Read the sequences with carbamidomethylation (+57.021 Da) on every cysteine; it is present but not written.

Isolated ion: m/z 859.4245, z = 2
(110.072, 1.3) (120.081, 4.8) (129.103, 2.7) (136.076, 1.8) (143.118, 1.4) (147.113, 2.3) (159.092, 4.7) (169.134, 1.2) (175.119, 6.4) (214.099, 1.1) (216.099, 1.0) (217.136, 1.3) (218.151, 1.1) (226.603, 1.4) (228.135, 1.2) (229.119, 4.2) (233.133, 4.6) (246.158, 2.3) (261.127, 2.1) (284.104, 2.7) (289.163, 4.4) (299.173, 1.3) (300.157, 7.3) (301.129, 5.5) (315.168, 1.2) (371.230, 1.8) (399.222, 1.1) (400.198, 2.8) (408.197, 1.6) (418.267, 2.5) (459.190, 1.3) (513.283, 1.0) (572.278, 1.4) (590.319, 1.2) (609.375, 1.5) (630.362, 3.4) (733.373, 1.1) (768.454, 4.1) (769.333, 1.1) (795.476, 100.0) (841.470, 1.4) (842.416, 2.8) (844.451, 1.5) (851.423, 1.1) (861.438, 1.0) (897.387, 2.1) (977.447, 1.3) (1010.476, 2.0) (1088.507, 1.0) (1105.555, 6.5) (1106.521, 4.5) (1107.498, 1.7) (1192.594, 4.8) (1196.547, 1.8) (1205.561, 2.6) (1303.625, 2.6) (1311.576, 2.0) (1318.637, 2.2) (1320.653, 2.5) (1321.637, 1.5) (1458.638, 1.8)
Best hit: WNVLVEEEEGN[Deamidated]GTLK
Chance of being right: 0.85
PTMs: deamidation on N11
Formula: C75H116N18O28
Calculated monoisotopic mass: 1716.8206 Da
Error: +8.0 ppm
Backbone bonds with an ion: 8 of 14
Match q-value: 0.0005
Protein match: (thale cress) hypothetical protein (At3g20680, A0A384KMG1)
Position in protein: 278-292
Protein's organism: Arabidopsis thaliana
Labelled peaks: 301.129 = b2, 159.092 = W immonium, 400.198 = b3, 284.104 = b2-NH3, 129.103 = y1-H2O, 1205.561 = y11, 418.267 = y4, 147.113 = y1, 1318.637 = y12, 1458.638 = b13, 977.447 = y9, 590.319 = y6, 513.283 = b4

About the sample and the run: Source species: Arabidopsis thaliana. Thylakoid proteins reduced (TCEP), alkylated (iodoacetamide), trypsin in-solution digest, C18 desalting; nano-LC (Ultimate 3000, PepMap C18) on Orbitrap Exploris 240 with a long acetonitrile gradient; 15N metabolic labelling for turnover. Conditions of this sample: strain: Col-0; genotype: wild type; treatment: 15N metabolic labelling. Digest: trypsin. These are HCD spectra acquired on Orbitrap Exploris 240.